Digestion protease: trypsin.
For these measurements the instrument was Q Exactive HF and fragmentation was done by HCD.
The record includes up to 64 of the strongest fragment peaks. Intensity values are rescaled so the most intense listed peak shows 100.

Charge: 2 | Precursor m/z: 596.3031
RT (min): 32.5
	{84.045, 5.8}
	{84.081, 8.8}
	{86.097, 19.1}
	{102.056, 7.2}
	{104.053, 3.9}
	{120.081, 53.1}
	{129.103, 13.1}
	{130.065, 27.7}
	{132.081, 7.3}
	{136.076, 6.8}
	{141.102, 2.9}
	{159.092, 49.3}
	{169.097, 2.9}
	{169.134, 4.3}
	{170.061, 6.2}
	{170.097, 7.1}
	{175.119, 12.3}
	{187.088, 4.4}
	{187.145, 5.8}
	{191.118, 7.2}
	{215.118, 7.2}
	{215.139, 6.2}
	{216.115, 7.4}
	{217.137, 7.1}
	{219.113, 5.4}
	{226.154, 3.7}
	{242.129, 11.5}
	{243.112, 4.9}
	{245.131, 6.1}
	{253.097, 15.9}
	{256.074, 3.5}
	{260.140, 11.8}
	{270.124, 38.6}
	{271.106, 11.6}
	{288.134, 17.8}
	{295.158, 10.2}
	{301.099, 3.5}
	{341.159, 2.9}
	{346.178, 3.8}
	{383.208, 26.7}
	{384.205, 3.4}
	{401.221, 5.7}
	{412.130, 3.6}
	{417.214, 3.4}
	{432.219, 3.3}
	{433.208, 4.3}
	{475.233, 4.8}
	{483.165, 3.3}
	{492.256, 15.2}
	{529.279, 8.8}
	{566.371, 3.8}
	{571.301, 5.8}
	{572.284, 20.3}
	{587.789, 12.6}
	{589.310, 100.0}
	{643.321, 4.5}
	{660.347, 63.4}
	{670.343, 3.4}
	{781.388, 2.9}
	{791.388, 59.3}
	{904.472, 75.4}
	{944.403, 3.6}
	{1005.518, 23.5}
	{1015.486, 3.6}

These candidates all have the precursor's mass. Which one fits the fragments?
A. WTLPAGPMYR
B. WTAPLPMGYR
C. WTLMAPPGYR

Choose C, WTLMAPPGYR. b and y ions matched in the spectrum: 6 for A, 5 for B and 10 for C.

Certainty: secure, 99%
Fragment annotation: {"175.119": "y1+", "492.256": "y4+", "589.310": "y5+", "295.158": "y5++", "660.347": "y6+", "791.388": "y7+", "904.472": "y8+", "1005.518": "y9+", "288.134": "b2+", "401.221": "b3+", "475.233": "y4-NH3+", "572.284": "y5-NH3+", "643.321": "y6-NH3+", "270.124": "b2-H2O+", "383.208": "b3-H2O+", "260.140": "a2+", "587.789": "precursor-NH3++", "141.102": "internal-AP-CO", "169.097": "internal-AP", "187.145": "internal-TL-CO", "215.139": "internal-TL", "217.137": "internal-LM-CO", "245.131": "internal-LM", "346.178": "internal-TLM", "417.214": "internal-TLMA", "86.097": "immonium L/I", "104.053": "immonium M", "136.076": "immonium Y", "159.092": "immonium W"}